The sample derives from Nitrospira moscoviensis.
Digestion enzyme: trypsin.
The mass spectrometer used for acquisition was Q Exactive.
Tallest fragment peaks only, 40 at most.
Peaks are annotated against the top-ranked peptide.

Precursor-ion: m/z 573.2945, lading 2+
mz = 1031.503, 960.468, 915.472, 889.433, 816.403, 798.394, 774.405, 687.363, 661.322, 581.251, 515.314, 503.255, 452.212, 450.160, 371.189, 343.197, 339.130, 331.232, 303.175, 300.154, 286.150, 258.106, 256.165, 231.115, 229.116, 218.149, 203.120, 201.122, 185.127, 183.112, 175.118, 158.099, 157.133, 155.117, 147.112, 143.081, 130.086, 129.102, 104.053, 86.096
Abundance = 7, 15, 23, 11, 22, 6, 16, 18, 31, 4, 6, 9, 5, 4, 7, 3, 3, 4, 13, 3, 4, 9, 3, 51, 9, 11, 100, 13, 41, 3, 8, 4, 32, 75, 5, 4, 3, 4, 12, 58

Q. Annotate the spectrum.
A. 86.096: imm. L/I; 104.053: imm. M; 129.102: y(1)-18; 130.086: y(1)-17; 147.112: y(1); 157.133: IA-28 internal; 185.127: IA internal; 201.122: y(2)-17; 203.120: a(2); 218.149: y(2); 229.116: VE internal; 231.115: b(2); 331.232: y(3); 515.314: y(5); 687.363: y(7); 798.394: y(8)-18; 816.403: y(8); 915.472: y(9)

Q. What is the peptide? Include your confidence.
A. VMVEDGPSIAK
Match confidence: 0.99
Next best: none found

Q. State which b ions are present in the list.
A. b2.

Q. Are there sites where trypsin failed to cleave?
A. No missed sites.

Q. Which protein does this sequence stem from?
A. Succinate dehydrogenase/fumarate reductase, flavoprotein subunit (sdhA or nadB, A0A0K2G833), residues 162 to 172.

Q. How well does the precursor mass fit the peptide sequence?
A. The deviation from the calculated m/z of 573.2972 is -4.7 ppm.